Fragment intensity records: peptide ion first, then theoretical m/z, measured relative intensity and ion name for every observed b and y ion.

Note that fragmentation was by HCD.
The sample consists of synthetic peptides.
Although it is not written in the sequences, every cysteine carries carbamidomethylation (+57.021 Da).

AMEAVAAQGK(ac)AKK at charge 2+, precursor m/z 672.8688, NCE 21
147.113;0.18 y1
203.085;0.09 b2
332.127;0.24 b3
403.165;0.32 b4
502.233;0.41 b5
507.309;0.25 y10++
571.830;0.39 y11++
573.270;0.09 b6
573.372;0.26 y5
637.350;0.16 y12++
644.307;0.07 b7
701.430;0.18 y6
772.468;0.42 y7
843.505;1.00 y8
942.573;0.30 y9
1013.610;0.10 y10
1142.653;0.09 y11
1198.625;0.10 b12

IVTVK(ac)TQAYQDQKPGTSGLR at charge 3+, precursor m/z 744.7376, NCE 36
175.119;0.07 y1
213.160;0.23 b2
314.207;0.11 b3
345.224;0.03 y3
408.240;0.02 y8++
432.257;0.05 y4
472.270;0.03 y9++
533.304;0.03 y5
590.326;0.06 y6
675.344;0.04 y12++
687.378;1.00 y7
710.863;0.06 y13++
774.892;0.04 y14++
815.473;0.15 y8
825.416;0.11 y15++
910.469;0.06 y16++
943.532;0.18 y9
1010.527;0.02 y18++
1058.559;0.16 y10
1186.617;0.12 y11
1349.681;0.11 y12
1420.718;0.09 y13
1548.776;0.02 y14
1649.824;0.03 y15

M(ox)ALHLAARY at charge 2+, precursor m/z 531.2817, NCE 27
182.081;1.00 y1
219.080;0.31 b2
332.164;0.34 b3
338.182;0.07 y2
365.703;0.49 y6++
409.219;0.13 y3
422.245;0.34 y7++
440.745;0.19 b8++
457.764;0.09 y8++
469.223;0.25 b4
480.257;0.52 y4
582.307;0.14 b5
593.341;0.73 y5
653.344;0.06 b6
724.381;0.04 b7
730.399;0.96 y6
843.484;0.25 y7
914.521;0.09 y8

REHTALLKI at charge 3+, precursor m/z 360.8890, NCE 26
132.102;0.73 y1
212.109;0.52 b3++
243.686;0.01 y4++
260.197;0.67 y2
262.632;0.64 b4++
286.151;0.24 b2
298.151;0.80 b5++
329.729;0.04 y6++
354.693;0.75 b6++
373.281;0.27 y3
411.235;0.09 b7++
423.210;1.00 b3
462.779;0.02 y8++
475.283;0.73 b8++
486.365;0.31 y4
524.258;0.08 b4
557.402;0.33 y5
595.295;0.63 b5
658.450;0.08 y6
708.379;0.98 b6
821.463;0.61 b7

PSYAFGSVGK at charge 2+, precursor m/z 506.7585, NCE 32
147.113;0.19 y1
185.092;0.58 b2
204.134;0.26 y2
303.203;0.10 y3
348.155;0.19 b3
390.235;0.06 y4
414.716;0.01 y8++
419.193;0.15 b4
447.256;0.26 y5
458.232;0.04 y9++
566.261;0.05 b5
594.325;0.50 y6
665.362;0.59 y7
828.425;0.81 y8
866.404;0.01 b9
915.457;1.00 y9

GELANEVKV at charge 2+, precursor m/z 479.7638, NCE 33
118.086;0.12 y1
187.071;1.00 b2
246.181;0.98 y2
300.155;0.34 b3
345.250;0.36 y3
371.193;0.04 b4
386.732;0.04 y7++
474.292;0.10 y4
588.335;0.44 y5
614.278;0.03 b6
659.372;0.74 y6
713.346;0.01 b7
772.456;0.43 y7